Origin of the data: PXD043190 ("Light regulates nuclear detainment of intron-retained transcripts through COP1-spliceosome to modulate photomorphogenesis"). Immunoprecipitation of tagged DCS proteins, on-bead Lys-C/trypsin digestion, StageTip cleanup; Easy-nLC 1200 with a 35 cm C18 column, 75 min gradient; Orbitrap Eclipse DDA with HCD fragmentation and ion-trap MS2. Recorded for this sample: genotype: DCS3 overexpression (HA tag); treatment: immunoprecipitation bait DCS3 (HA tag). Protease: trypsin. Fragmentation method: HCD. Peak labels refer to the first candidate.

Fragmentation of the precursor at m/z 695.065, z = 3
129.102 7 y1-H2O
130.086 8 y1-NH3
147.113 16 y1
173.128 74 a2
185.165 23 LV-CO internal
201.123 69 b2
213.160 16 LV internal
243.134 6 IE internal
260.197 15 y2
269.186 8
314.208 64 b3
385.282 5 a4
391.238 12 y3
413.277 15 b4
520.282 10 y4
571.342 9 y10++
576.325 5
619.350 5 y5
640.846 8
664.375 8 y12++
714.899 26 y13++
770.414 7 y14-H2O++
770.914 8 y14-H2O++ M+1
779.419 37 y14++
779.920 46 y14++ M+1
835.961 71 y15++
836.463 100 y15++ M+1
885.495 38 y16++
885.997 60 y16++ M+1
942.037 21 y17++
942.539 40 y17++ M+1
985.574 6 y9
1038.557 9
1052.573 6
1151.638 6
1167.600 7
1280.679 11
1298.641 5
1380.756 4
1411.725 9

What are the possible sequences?
SLLVIETADRPGLVVEMIK (prob. 0.99)

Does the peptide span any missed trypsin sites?
Missed cleavages: none.